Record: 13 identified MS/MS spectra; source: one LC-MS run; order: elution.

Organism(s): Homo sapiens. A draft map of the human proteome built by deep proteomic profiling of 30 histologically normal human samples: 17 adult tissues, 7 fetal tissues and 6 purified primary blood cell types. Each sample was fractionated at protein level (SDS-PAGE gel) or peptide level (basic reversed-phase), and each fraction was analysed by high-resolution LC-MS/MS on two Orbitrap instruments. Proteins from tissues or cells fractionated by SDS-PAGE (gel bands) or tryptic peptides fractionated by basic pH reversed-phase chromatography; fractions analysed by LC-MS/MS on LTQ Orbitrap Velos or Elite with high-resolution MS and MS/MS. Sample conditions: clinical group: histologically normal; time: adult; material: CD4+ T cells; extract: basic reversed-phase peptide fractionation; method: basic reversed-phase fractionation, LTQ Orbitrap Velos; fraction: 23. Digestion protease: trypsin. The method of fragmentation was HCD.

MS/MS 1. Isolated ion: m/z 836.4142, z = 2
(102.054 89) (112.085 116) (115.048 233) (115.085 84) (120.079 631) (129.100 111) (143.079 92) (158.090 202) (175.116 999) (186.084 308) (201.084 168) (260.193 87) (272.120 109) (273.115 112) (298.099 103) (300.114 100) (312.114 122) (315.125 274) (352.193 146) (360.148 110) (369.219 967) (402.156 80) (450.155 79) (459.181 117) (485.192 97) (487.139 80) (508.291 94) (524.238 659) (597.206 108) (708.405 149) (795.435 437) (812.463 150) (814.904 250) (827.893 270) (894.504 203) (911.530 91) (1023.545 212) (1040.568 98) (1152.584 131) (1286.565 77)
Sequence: [Carbamyl]-AAESTEEVSSLRPPR
Confidence: 90%
Close rivals: n/a
Chemical formula: C68H114N22O27; Backbone bonds with an ion: 9 of 14; Stretches of unproven order: T5-E6, S9-R12
Annotation: [(102.054, "imm. E"), (112.085, "imm. R-NH3"), (115.048, "b1"), (158.090, "a2"), (175.116, "y1"), (186.084, "b2"), (201.084, "internal-AE"), (315.125, "b3"), (352.193, "y3-NH3"), (369.219, "y3"), (402.156, "b4"), (485.192, "b5-H2O"), (508.291, "y4-NH3"), (708.405, "y6-NH3"), (795.435, "y7-NH3"), (812.463, "y7"), (827.893, "p-NH3 2+"), (894.504, "y8-NH3"), (911.530, "y8"), (1023.545, "y9-NH3"), (1040.568, "y9"), (1152.584, "y10-NH3"), (1286.565, "b12-NH3")]

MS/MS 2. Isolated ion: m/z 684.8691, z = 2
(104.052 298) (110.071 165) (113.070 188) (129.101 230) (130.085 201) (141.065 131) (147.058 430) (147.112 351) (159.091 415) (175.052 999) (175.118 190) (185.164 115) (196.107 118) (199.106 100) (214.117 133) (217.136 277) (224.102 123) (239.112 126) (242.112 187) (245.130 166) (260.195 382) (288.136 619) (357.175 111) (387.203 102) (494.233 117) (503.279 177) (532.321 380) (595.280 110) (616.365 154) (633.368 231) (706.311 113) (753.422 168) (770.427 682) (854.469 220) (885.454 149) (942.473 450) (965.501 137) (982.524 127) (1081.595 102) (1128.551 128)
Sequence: [Carbamyl]-MLVQTHLQDLK
Confidence: 99%
Close rivals: n/a
Chemical formula: C59H101N17O18S; Backbone bonds with an ion: 9 of 10; Stretches of unproven order: Q8-D9
Annotation: [(104.052, "imm. M"), (110.071, "imm. H"), (129.101, "y1-H2O"), (130.085, "y1-NH3"), (147.058, "a1"), (147.112, "y1"), (175.052, "b1"), (239.112, "internal-TH"), (260.195, "y2"), (288.136, "b2"), (357.175, "internal-LQD"), (387.203, "b3"), (494.233, "internal-HLQD"), (503.279, "y4"), (616.365, "y5"), (753.422, "y6"), (854.469, "y7"), (965.501, "y8-NH3"), (982.524, "y8"), (1081.595, "y9")]

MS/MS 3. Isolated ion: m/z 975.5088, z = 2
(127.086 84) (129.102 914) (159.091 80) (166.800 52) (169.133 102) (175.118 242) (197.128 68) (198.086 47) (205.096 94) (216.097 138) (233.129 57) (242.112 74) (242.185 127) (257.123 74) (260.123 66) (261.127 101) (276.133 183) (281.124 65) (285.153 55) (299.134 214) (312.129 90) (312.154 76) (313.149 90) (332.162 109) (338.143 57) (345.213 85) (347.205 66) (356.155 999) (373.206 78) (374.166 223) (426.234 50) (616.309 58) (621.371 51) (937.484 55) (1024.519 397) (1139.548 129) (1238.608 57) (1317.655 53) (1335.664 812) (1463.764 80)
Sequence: [Carbamyl]-ATTGLKPVDSGC[Carbamidomethyl]VAYVLR
Confidence: 99%
Close rivals: n/a
Chemical formula: C84H140N24O27S; Backbone bonds with an ion: 10 of 17; Stretches of unproven order: A1-T2, T3-G4, G11-V13, A14-L17
Annotation: [(169.133, "internal-PV-CO"), (175.118, "y1"), (197.128, "internal-PV"), (198.086, "b2-H2O"), (216.097, "b2"), (242.112, "internal-TTG-H2O"), (242.185, "internal-LK"), (260.123, "internal-TTG"), (299.134, "b3-H2O"), (312.154, "internal-PVD"), (356.155, "b4-H2O"), (373.206, "internal-TTGL"), (374.166, "b4"), (621.371, "y5"), (937.484, "y8"), (1024.519, "y9"), (1139.548, "y10"), (1238.608, "y11"), (1317.655, "y12-H2O"), (1335.664, "y12"), (1463.764, "y13")]

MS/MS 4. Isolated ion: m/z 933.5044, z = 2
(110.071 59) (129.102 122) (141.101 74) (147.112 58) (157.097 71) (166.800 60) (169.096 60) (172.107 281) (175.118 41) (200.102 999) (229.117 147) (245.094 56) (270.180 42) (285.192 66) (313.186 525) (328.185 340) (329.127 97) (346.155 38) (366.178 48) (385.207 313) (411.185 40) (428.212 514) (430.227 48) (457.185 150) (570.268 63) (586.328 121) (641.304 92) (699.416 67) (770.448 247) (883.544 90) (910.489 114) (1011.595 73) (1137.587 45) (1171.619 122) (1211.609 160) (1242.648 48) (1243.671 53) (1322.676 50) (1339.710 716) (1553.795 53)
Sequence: [Carbamyl]-GVLDVPAC[Carbamidomethyl]QIAIRPEGK
Confidence: 99%
Close rivals: n/a
Chemical formula: C80H136N24O25S; Backbone bonds with an ion: 12 of 16; Stretches of unproven order: G1-V2, Q9-I10, P14-G16
Annotation: [(129.102, "y1-H2O"), (141.101, "internal-PA-CO"), (147.112, "y1"), (169.096, "internal-PA"), (172.107, "a2"), (200.102, "b2"), (229.117, "internal-LD"), (285.192, "a3"), (313.186, "b3"), (328.185, "internal-VLD"), (329.127, "internal-PAC[Carbamidomethyl]"), (428.212, "b4"), (430.227, "y4"), (457.185, "internal-PAC[Carbamidomethyl]Q"), (570.268, "internal-PAC[Carbamidomethyl]QI"), (586.328, "y5"), (641.304, "internal-PAC[Carbamidomethyl]QIA"), (699.416, "y6"), (770.448, "y7"), (1011.595, "y9"), (1171.619, "y10"), (1242.648, "y11"), (1322.676, "y12-NH3"), (1339.710, "y12"), (1553.795, "y14")]

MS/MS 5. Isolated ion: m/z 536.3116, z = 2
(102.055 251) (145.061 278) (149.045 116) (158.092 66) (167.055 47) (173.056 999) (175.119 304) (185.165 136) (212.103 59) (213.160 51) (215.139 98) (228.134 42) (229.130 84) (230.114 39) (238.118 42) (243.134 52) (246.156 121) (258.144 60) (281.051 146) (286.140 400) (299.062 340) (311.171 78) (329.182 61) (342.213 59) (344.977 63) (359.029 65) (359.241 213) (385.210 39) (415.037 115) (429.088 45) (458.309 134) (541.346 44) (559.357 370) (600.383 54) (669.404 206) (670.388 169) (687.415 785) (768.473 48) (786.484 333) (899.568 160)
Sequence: [Carbamyl]-ELVQTVLAR
Confidence: 99%
Close rivals: n/a
Chemical formula: C46H82N14O15; Backbone bonds with an ion: 8 of 8; Stretches of unproven order: none
Annotation: [(102.055, "imm. E"), (145.061, "a1"), (158.092, "y1-NH3"), (173.056, "b1"), (175.119, "y1"), (185.165, "internal-LV-CO"), (212.103, "internal-QT-H2O"), (213.160, "internal-LV"), (228.134, "internal-VQ"), (229.130, "y2-NH3"), (230.114, "internal-QT"), (246.156, "y2"), (258.144, "a2"), (286.140, "b2"), (311.171, "internal-VQT-H2O"), (329.182, "internal-VQT"), (342.213, "y3-NH3"), (359.241, "y3"), (385.210, "b3"), (458.309, "y4"), (541.346, "y5-H2O"), (559.357, "y5"), (669.404, "y6-H2O"), (670.388, "y6-NH3"), (687.415, "y6"), (768.473, "y7-H2O"), (786.484, "y7"), (899.568, "y8")]

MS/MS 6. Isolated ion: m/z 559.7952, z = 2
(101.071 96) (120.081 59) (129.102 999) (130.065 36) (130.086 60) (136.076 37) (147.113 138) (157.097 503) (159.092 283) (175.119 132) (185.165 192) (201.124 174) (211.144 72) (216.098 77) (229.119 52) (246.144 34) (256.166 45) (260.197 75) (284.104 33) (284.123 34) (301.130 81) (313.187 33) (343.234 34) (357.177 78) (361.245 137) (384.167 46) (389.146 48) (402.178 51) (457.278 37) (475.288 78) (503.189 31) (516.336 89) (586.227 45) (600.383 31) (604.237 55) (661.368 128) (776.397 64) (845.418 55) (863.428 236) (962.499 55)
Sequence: [Carbamyl]-LVSDWNTLK
Confidence: 99%
Close rivals: n/a
Chemical formula: C50H79N13O16; Backbone bonds with an ion: 8 of 8; Stretches of unproven order: none
Annotation: [(129.102, "a1"), (130.086, "y1-NH3"), (147.113, "y1"), (157.097, "b1"), (159.092, "imm. W"), (216.098, "internal-NT"), (256.166, "b2"), (260.197, "y2"), (301.130, "internal-WN"), (343.234, "y3-H2O"), (361.245, "y3"), (384.167, "internal-WNT-H2O"), (389.146, "internal-SDW"), (402.178, "internal-WNT"), (457.278, "y4-H2O"), (475.288, "y4"), (503.189, "internal-SDWN"), (661.368, "y5"), (776.397, "y6"), (845.418, "y7-H2O"), (863.428, "y7"), (962.499, "y8")]

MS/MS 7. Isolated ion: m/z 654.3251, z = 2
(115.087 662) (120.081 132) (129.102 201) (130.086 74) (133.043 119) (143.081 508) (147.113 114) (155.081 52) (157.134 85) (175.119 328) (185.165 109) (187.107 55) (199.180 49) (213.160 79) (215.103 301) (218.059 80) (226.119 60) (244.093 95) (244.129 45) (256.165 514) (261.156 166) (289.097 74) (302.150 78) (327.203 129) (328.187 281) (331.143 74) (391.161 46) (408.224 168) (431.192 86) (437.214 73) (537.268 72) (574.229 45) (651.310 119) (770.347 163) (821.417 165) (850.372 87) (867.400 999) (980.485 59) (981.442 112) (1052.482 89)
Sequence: [Carbamyl]-VLAC[Carbamidomethyl]GLNEFNK
Confidence: 99%
Close rivals: n/a
Chemical formula: C56H90N16O18S; Backbone bonds with an ion: 9 of 10; Stretches of unproven order: G5-L6
Annotation: [(115.087, "a1"), (120.081, "imm. F"), (129.102, "y1-H2O"), (130.086, "y1-NH3"), (133.043, "imm. C(cam)"), (143.081, "b1"), (147.113, "y1"), (218.059, "internal-C[Carbamidomethyl]G"), (244.093, "internal-NE"), (244.129, "y2-NH3"), (256.165, "b2"), (261.156, "y2"), (289.097, "internal-AC[Carbamidomethyl]G"), (327.203, "b3"), (331.143, "internal-C[Carbamidomethyl]GL"), (391.161, "internal-NEF"), (408.224, "y3"), (537.268, "y4"), (651.310, "y5"), (821.417, "y7"), (981.442, "y8"), (1052.482, "y9")]

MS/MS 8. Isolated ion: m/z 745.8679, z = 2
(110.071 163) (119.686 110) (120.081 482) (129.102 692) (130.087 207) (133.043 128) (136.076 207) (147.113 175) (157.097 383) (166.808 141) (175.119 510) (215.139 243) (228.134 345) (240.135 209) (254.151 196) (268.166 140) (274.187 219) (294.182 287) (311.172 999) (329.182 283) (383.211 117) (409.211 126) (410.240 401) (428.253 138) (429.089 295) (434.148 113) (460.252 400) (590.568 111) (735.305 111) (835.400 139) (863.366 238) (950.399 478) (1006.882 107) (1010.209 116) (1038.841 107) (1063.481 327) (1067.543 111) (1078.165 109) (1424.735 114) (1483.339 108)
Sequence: [Carbamyl]-LATVLSGAC[Carbamidomethyl]DGEVR
Confidence: 99%
Close rivals: n/a
Chemical formula: C60H103N19O23S; Backbone bonds with an ion: 10 of 13; Stretches of unproven order: G7-A8, C9-D10, G11-E12
Annotation: [(129.102, "a1"), (133.043, "imm. C(cam)"), (157.097, "b1"), (175.119, "y1"), (228.134, "b2"), (274.187, "y2"), (311.172, "b3-H2O"), (329.182, "b3"), (410.240, "b4-H2O"), (428.253, "b4"), (460.252, "y4"), (735.305, "y6"), (863.366, "y8"), (950.399, "y9"), (1063.481, "y10")]

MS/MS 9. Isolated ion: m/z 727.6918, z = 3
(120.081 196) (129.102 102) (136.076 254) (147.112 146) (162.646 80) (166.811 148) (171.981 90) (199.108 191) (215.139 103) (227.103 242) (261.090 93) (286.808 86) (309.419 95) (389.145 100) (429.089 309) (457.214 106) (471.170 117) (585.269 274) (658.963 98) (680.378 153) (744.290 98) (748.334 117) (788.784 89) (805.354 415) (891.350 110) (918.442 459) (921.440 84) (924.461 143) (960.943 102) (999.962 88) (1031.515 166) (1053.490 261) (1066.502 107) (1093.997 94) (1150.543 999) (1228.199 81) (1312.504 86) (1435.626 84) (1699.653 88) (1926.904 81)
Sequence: PVMEQYGLIPEEDIC[Carbamidomethyl]FIK
Confidence: 99%
Close rivals: n/a
Chemical formula: C99H153N21O30S2; Backbone bonds with an ion: 9 of 17; Stretches of unproven order: P1-E4, E11-D13, I14-I17
Annotation: [(120.081, "imm. F"), (129.102, "y1-H2O"), (136.076, "imm. Y"), (147.112, "y1"), (199.108, "internal-PE-CO"), (227.103, "internal-PE"), (261.090, "internal-ME"), (389.145, "internal-MEQ"), (457.214, "b4"), (471.170, "internal-PEED"), (585.269, "b5"), (680.378, "y5"), (744.290, "internal-PEEDIC[Carbamidomethyl]"), (748.334, "b6"), (805.354, "b7"), (918.442, "b8"), (1031.515, "b9"), (1053.490, "y8"), (1150.543, "y9")]

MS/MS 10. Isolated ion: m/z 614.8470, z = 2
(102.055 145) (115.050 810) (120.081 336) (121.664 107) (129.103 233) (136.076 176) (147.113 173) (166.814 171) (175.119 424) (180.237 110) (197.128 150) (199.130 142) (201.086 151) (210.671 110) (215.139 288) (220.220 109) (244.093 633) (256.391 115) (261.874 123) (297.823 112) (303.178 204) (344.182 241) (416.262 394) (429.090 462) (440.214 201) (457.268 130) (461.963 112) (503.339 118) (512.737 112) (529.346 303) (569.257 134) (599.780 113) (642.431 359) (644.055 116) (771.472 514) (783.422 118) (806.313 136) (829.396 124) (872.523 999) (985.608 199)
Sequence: [Carbamyl]-AEITELILQR
Confidence: 99%
Close rivals: n/a
Chemical formula: C53H93N15O18; Backbone bonds with an ion: 9 of 9; Stretches of unproven order: none
Annotation: [(102.055, "imm. E"), (115.050, "b1"), (175.119, "y1"), (197.128, "internal-IT-H2O"), (215.139, "internal-IT"), (244.093, "b2"), (303.178, "y2"), (344.182, "internal-EIT"), (416.262, "y3"), (440.214, "b4-H2O"), (457.268, "internal-ITEL"), (529.346, "y4"), (569.257, "b5-H2O"), (642.431, "y5"), (771.472, "y6"), (872.523, "y7"), (985.608, "y8")]

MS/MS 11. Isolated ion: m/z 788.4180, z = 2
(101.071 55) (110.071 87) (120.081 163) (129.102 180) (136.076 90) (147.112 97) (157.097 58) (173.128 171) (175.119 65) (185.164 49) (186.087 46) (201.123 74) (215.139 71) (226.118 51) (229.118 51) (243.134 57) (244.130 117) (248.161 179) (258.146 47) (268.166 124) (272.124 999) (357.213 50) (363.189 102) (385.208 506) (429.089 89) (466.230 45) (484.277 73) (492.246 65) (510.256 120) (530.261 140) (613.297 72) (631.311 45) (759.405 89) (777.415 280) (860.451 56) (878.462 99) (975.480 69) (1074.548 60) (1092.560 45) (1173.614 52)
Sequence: [Carbamyl]-DLLVVDTPGLFDTK
Confidence: 99%
Close rivals: n/a
Chemical formula: C71H114N16O24; Backbone bonds with an ion: 9 of 13; Stretches of unproven order: D1-L2, V5-D6, P8-L10
Annotation: [(120.081, "imm. F"), (129.102, "y1-H2O"), (147.112, "y1"), (244.130, "a2"), (248.161, "y2"), (268.166, "internal-PGL"), (272.124, "b2"), (357.213, "a3"), (363.189, "y3"), (385.208, "b3"), (484.277, "b4"), (492.246, "y4-H2O"), (510.256, "y4"), (530.261, "internal-PGLFD"), (631.311, "internal-PGLFDT"), (759.405, "y7-H2O"), (777.415, "y7"), (860.451, "y8-H2O"), (878.462, "y8"), (975.480, "y9-H2O"), (1074.548, "y10-H2O"), (1092.560, "y10"), (1173.614, "y11-H2O")]

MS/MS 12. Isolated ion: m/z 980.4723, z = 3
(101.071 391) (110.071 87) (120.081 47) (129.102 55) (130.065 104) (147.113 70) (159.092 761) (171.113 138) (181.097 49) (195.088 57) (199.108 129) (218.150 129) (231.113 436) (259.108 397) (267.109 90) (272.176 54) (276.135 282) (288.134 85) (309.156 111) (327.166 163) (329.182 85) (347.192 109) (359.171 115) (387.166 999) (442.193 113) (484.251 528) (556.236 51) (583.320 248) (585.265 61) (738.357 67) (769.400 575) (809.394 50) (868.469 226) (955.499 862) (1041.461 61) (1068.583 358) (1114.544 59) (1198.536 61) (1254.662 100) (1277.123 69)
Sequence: [Gln->pyro-Glu]-QFQPTQDNVEREETWLSVWVHEAK
Confidence: 99%
Close rivals: n/a
Chemical formula: C132H191N35O42; Backbone bonds with an ion: 14 of 23; Stretches of unproven order: Q1-F2, P4-T5, Q6-V9, E10-T14
Annotation: [(101.071, "imm. Q"), (110.071, "imm. H"), (120.081, "imm. F"), (129.102, "y1-H2O"), (147.113, "y1"), (159.092, "imm. W"), (171.113, "internal-PT-CO"), (181.097, "internal-PT-H2O"), (199.108, "internal-PT"), (218.150, "y2"), (231.113, "a2"), (259.108, "b2"), (267.109, "internal-HE"), (276.135, "internal-FQ"), (288.134, "internal-TW"), (309.156, "internal-QPT-H2O"), (327.166, "internal-QPT"), (329.182, "y3-H2O"), (347.192, "y3"), (359.171, "a3"), (387.166, "b3"), (442.193, "internal-PTQD"), (484.251, "y4"), (556.236, "internal-PTQDN"), (583.320, "y5"), (585.265, "b5"), (769.400, "y6"), (868.469, "y7"), (955.499, "y8"), (1041.461, "b9"), (1068.583, "y9"), (1254.662, "y10"), (1277.123, "y21 2+")]

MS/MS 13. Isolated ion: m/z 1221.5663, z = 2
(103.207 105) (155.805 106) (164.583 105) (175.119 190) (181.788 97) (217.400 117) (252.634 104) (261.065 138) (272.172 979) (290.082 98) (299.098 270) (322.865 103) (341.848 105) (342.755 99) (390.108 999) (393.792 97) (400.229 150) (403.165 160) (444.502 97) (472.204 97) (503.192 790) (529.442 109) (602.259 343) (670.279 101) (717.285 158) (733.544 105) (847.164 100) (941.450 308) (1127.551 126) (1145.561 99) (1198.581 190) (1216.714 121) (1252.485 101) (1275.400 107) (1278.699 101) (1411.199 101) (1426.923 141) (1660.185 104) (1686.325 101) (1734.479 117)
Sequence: [Carbamyl]-GC[Carbamidomethyl]ELVDLADEVASVYQSYQPR
Confidence: 99%
Close rivals: n/a
Chemical formula: C104H160N28O38S; Backbone bonds with an ion: 11 of 20; Stretches of unproven order: G1-C2, L7-V11, S13-V14, Y15-Y18
Annotation: [(175.119, "y1"), (261.065, "b2"), (272.172, "y2"), (290.082, "internal-C[Carbamidomethyl]E"), (390.108, "b3"), (400.229, "y3"), (403.165, "internal-C[Carbamidomethyl]EL"), (503.192, "b4"), (602.259, "b5"), (717.285, "b6"), (941.450, "y7"), (1127.551, "y9"), (1198.581, "y10")]